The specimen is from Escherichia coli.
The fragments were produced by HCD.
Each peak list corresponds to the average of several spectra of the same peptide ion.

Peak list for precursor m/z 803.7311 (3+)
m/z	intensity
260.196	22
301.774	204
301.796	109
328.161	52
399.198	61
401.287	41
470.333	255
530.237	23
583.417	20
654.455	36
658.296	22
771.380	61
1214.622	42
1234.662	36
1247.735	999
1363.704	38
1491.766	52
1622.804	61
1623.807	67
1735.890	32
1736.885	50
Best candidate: AQQAMQLM[Oxidation]QESNYTDALPLLK [almost certain, 99%]
Formula: C103H169N27O35S2
Intensity explained: 30%
Protein: Chaperedoxin (cnoX, P77395)
Order not fixed by the main ion series: A1-Q3, S11-D15, P18-L19, L20-K21
Peak identities:
y2: 260.196
b3: 328.161
b4: 399.198
y4: 470.333
b5: 530.237
y5: 583.417
y6: 654.455
b6: 658.296
b7: 771.380
y11: 1234.662
y12: 1363.704
y13: 1491.766